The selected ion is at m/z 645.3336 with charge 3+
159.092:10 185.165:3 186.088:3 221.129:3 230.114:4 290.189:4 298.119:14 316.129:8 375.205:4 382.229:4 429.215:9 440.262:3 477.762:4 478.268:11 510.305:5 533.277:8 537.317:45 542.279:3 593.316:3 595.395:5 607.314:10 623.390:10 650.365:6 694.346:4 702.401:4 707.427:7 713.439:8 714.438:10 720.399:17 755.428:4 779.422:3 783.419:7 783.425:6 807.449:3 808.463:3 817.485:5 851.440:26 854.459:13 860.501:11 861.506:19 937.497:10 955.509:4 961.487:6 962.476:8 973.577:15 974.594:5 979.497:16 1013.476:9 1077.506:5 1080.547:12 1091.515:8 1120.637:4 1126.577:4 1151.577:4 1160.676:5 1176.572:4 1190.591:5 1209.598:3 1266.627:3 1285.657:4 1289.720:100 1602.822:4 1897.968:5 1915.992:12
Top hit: [Carbamidomethyl]-AGKPVIC[Carbamidomethyl]ATQMLESMIK
Conf.: possible
Not ruled out: AGK[Carbamidomethyl]PVIC[Carbamidomethyl]ATQMLESMIK (unlikely)
The fragments leave the site open.
Measured neutral mass: 1932.979 Da
Peaks accounted for for the leading candidate: 478.268 = y4, 607.314 = y5, 720.399 = y6, 851.440 = y7, 979.497 = y8, 1080.547 = y9, 1151.577 = y10, 186.088 = b2, 510.305 = b5, 623.390 = b6, 783.419 = b7, 854.459 = b8, 955.509 = b9, 961.487 = y8-18, 962.476 = y8-17, 1602.822 = y14-18, 937.497 = b9-18, 533.277 = b10-18^2+, 595.395 = a6, 755.428 = a7

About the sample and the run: Sample organism: Homo sapiens. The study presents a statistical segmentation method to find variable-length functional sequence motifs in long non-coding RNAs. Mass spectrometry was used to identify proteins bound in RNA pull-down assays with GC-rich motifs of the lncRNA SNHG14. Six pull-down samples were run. The sample was digested using trypsin. Instrument for these spectra: Orbitrap Exploris 480. Fragment m/z values are singly charged equivalents where a charge could be assigned, and as recorded otherwise.